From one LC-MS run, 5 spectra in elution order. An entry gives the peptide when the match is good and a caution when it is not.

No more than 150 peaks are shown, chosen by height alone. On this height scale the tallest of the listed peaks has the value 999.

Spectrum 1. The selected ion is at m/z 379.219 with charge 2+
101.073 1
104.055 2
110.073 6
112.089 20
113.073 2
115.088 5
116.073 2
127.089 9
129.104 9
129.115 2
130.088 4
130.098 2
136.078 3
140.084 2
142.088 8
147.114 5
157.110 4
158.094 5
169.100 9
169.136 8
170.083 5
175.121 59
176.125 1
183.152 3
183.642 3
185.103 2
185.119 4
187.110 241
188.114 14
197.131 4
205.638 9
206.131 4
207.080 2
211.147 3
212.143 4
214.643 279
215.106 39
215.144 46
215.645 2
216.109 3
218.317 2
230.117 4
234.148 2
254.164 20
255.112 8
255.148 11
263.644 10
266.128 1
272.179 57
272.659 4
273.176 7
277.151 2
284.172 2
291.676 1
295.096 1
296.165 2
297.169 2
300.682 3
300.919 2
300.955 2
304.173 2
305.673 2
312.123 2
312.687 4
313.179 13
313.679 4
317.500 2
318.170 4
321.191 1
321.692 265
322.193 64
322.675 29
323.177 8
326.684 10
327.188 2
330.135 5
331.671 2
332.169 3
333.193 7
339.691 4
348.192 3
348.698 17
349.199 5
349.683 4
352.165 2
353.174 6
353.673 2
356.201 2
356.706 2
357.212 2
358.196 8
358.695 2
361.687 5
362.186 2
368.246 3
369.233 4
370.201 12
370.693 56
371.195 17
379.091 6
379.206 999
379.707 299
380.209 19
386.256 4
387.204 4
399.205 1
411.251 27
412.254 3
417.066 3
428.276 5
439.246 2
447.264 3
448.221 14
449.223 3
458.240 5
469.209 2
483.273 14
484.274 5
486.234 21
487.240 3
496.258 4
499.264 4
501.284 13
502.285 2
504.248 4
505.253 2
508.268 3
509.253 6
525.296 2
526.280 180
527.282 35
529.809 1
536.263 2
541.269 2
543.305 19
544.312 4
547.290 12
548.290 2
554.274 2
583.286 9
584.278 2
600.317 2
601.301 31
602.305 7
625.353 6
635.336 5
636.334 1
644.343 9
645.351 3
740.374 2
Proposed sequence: LPVDGTR
Est. probability: 0.90
Mods: none
Chemical formula: C32H56N10O11
Explained intensity: 6%
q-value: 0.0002
Order not shown by the fragments: G5-T6
Fragment annotation:
mz,ion
112.089,imm(R-NH3)
129.115,imm(R)
157.110,y1-H2O
158.094,y1-NH3
175.121,y1
176.125,y1 M+1
183.152,a2
211.147,b2
322.675,y6²⁺
323.177,y6²⁺ M+1
333.193,y3
448.221,y4
449.223,y4 M+1
547.290,y5
548.290,y5 M+1
644.343,y6
645.351,y6 M+1

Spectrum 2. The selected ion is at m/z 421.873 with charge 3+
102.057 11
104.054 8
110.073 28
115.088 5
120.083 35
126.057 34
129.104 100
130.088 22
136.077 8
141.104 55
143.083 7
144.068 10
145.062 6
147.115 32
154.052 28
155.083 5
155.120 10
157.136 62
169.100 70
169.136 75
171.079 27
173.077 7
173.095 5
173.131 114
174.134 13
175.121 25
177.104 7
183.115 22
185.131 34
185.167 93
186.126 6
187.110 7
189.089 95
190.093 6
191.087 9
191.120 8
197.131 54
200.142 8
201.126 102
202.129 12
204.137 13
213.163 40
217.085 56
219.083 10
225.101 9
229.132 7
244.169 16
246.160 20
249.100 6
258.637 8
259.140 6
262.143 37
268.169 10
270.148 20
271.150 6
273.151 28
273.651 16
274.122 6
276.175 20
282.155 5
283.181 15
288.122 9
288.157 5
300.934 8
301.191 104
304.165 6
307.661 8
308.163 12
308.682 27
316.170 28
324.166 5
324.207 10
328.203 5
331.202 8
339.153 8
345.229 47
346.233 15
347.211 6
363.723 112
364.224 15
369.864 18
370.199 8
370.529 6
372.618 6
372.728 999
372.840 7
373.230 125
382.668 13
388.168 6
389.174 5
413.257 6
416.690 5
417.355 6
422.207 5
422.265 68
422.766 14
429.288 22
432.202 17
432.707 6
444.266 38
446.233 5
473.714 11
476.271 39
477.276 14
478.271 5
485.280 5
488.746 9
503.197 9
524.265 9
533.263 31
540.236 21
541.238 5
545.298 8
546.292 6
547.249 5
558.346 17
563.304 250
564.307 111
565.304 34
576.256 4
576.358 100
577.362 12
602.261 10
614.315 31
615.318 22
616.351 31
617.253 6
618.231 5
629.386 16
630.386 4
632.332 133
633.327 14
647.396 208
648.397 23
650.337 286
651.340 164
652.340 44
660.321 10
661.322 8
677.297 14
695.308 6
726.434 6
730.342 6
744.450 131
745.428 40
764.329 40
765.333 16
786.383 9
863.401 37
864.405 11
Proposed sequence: SEAIVSHYDDK
Est. probability: 0.90
Mods: none
Chemical formula: C54H82N14O21
Explained intensity: 11%
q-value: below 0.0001
Order not shown by the fragments: S1-E2
Fragment annotation:
mz,ion
102.057,imm(E)
110.073,imm(H)
129.104,y1-H2O
130.088,y1-NH3
136.077,imm(Y)
147.115,y1
189.089,y3²⁺
217.085,b2
262.143,y2
288.122,b3
339.153,y5²⁺
382.668,y6²⁺
432.202,y7²⁺
432.707,y7²⁺ M+1
488.746,y8²⁺
524.265,y9²⁺
540.236,y4
541.238,y4 M+1
677.297,y5
764.329,y6
765.333,y6 M+1
863.401,y7
864.405,y7 M+1
Likely interfering peptide: VPAFKPGK (2+, m/z 422.26): b2 197.131, y2 204.137, b3 268.169, y3 301.191, y4 429.288, y5 576.358, y6 647.396, y7 744.450

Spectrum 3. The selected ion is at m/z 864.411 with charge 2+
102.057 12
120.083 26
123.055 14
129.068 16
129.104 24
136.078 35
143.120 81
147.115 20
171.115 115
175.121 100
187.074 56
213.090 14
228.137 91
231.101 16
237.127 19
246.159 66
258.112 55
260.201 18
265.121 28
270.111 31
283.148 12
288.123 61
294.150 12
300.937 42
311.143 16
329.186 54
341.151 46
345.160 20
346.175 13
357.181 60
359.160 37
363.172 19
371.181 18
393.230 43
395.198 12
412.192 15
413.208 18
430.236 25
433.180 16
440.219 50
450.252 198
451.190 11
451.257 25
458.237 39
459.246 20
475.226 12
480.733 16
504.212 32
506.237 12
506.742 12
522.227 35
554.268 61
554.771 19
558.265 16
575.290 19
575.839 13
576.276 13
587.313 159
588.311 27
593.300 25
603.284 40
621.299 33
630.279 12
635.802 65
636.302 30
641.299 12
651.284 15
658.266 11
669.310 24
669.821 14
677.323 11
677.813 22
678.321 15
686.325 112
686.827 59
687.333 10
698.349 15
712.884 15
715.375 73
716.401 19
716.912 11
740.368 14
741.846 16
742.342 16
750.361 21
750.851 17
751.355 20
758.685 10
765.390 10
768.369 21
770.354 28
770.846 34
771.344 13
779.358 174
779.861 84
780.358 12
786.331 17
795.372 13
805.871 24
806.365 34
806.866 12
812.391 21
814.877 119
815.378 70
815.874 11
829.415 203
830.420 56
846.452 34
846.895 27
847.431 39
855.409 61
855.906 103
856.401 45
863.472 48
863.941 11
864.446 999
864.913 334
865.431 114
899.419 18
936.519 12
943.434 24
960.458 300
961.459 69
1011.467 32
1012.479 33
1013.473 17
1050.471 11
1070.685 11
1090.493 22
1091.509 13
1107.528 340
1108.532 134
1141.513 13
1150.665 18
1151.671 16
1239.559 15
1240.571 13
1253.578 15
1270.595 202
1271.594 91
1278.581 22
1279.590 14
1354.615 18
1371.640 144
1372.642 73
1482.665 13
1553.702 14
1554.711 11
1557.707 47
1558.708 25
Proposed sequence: VAGETYFMNQHGFAR
Est. probability: 0.99
Mods: none
Chemical formula: C77H110N22O22S
Explained intensity: 66%
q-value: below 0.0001
Order not shown by the fragments: none
Fragment annotation:
mz,ion
102.057,imm(E)
120.083,imm(F)
129.068,internal AG
136.078,imm(Y)
143.120,a2
171.115,b2
175.121,y1
187.074,internal GE
213.090,internal ET-H2O
228.137,b3
231.101,internal ET
237.127,internal TY-CO
246.159,y2
258.112,internal AGE
265.121,internal TY
270.111,internal GET-H2O
283.148,internal YF-CO
288.123,internal GET
311.143,internal YF
329.186,a4
357.181,b4
359.160,internal AGET
393.230,y3
412.192,internal TYF
440.219,b5-H2O
450.252,y4
451.190,internal GETY
451.257,y4 M+1
480.733,y8²⁺
554.268,y9²⁺
554.771,y9²⁺ M+1
587.313,y5
593.300,a6
603.284,b6-H2O
621.299,b6
635.802,y10²⁺
636.302,y10²⁺ M+1
677.323,y11-H2O²⁺
677.813,y11-NH3²⁺
678.321,y11-NH3²⁺ M+1
686.325,y11²⁺
686.827,y11²⁺ M+1
687.333,y11²⁺ M+2
698.349,y6-NH3
715.375,y6
740.368,a7
741.846,y12-H2O²⁺
742.342,y12-H2O²⁺ M+1
750.361,b7-H2O
750.851,y12²⁺
751.355,y12²⁺ M+1
768.369,b7
770.354,y13-H2O²⁺
770.846,y13-NH3²⁺
771.344,y13-NH3²⁺ M+1
779.358,y13²⁺
779.861,y13²⁺ M+1
780.358,y13²⁺ M+2
805.871,y14-H2O²⁺
806.365,y14-NH3²⁺
806.866,y14-NH3²⁺ M+1
812.391,y7-NH3
814.877,y14²⁺
815.378,y14²⁺ M+1
815.874,y14²⁺ M+2
829.415,y7
830.420,y7 M+1
855.409,precursor-H2O²⁺
855.906,precursor-NH3²⁺
856.401,precursor-NH3²⁺ M+1
943.434,y8-NH3
960.458,y8
961.459,y8 M+1
1090.493,y9-NH3
1107.528,y9
1108.532,y9 M+1
1141.513,b10
1253.578,y10-NH3
1270.595,y10
1271.594,y10 M+1
1278.581,b11
1279.590,b11 M+1
1354.615,y11-NH3
1371.640,y11
1372.642,y11 M+1
1482.665,b13
1553.702,b14
1554.711,b14 M+1
1557.707,y13
1558.708,y13 M+1

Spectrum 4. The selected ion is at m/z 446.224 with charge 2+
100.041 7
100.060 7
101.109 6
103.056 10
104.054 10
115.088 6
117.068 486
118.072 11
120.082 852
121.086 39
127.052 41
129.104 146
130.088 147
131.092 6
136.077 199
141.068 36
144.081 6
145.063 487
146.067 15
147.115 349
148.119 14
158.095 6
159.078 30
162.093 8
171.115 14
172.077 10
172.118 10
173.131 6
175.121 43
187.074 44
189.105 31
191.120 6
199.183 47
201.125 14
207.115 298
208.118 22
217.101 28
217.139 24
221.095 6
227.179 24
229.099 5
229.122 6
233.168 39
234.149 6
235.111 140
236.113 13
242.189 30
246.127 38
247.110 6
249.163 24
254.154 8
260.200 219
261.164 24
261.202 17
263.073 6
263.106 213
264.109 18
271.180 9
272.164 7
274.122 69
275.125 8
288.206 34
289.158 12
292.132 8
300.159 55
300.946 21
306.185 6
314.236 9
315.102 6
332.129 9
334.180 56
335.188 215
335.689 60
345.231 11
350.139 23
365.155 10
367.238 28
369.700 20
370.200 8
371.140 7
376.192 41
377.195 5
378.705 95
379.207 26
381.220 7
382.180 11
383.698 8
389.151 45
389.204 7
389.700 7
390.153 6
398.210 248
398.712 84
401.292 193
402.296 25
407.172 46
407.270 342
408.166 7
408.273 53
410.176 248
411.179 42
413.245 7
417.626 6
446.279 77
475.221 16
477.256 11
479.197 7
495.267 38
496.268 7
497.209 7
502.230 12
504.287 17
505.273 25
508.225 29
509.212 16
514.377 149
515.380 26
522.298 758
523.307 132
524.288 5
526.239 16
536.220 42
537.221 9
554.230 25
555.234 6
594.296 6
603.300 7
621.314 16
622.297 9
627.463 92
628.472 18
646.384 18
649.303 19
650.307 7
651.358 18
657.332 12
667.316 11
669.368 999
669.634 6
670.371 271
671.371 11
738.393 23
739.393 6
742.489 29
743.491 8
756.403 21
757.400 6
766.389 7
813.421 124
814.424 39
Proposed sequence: SFFEFSK
Est. probability: 0.65
Fragment annotation:
mz,ion
120.082,imm(F)
121.086,imm(F) M+1
129.104,y1-H2O
130.088,y1-NH3
131.092,y1-NH3 M+1
147.115,y1
148.119,y1 M+1
207.115,a2
208.118,a2 M+1
217.101,b2-H2O
234.149,y2
235.111,b2
236.113,b2 M+1
381.220,y3
382.180,b3
657.332,y5

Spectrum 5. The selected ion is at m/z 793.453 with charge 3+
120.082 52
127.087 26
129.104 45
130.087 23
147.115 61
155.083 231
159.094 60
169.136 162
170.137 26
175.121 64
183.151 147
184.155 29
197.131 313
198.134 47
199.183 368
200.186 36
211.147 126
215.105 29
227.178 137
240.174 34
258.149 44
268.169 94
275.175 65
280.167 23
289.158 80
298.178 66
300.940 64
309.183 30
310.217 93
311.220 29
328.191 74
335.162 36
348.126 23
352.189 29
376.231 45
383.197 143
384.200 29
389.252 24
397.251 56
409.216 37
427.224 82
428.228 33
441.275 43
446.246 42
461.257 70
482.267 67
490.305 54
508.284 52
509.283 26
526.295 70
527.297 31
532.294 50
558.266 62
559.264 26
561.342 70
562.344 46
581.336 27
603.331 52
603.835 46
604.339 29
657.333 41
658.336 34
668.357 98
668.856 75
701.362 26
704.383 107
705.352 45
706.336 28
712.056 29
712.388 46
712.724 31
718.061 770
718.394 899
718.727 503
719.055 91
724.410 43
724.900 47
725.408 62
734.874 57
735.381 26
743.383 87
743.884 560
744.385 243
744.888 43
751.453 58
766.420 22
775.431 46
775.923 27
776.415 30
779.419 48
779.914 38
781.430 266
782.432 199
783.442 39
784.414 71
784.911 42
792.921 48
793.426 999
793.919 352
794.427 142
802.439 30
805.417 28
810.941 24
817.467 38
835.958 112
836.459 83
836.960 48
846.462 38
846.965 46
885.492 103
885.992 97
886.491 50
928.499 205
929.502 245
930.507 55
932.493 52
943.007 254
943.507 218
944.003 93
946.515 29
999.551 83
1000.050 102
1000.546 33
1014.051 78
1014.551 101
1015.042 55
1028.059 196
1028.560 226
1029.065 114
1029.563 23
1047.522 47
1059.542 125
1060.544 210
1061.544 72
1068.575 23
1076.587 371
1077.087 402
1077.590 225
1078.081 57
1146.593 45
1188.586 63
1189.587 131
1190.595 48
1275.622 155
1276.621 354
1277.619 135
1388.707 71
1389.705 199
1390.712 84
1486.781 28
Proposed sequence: LIPGIDVLRPGTAEEITAAWQK
Est. probability: 0.99
Mods: none
Chemical formula: C108H176N28O32
Explained intensity: 44%
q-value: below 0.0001
Order not shown by the fragments: P10-T12, A13-E14
Fragment annotation:
mz,ion
129.104,y1-H2O
130.087,y1-NH3
147.115,y1
159.094,imm(W)
199.183,a2
200.186,a2 M+1
227.178,b2
258.149,y2-NH3
268.169,internal IPG
275.175,y2
328.191,internal IDV
383.197,internal PGID
384.200,internal PGID M+1
441.275,internal IDVL
461.257,y3
482.267,internal PGIDV
532.294,y4
603.331,y5
604.339,y5 M+1
701.362,y13²⁺
704.383,y6
718.061,y20³⁺
718.394,y20³⁺ M+1
718.727,y20³⁺ M+2
719.055,y20³⁺ M+3
779.419,y14²⁺
779.914,y14²⁺ M+1
817.467,y7
835.958,y15²⁺
836.459,y15²⁺ M+1
836.960,y15²⁺ M+2
885.492,y16²⁺
885.992,y16²⁺ M+1
886.491,y16²⁺ M+2
928.499,y8-H2O
943.007,y17²⁺
943.507,y17²⁺ M+1
944.003,y17²⁺ M+2
946.515,y8
999.551,y18²⁺
1000.050,y18²⁺ M+1
1000.546,y18²⁺ M+2
1028.059,y19²⁺
1028.560,y19²⁺ M+1
1029.065,y19²⁺ M+2
1029.563,y19²⁺ M+3
1076.587,y20²⁺
1077.087,y20²⁺ M+1
1077.590,y20²⁺ M+2
1146.593,y10
Likely interfering peptide: VPLSEMFGYATTLR (2+, m/z 792.92): y1 175.121, b2 197.131, b3 310.217, y3 389.252, b4 397.251, y4 490.305, b5 526.295, y5 561.342, b6 657.333, y6 724.410, y7 781.430, y9 1059.542, y10 1188.586, y11 1275.622, y12 1388.707

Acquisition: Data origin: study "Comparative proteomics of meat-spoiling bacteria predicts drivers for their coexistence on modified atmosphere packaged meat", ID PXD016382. Proteolytic enzyme: trypsin. Recorded with HCD fragmentation (instrument: Q Exactive HF-X).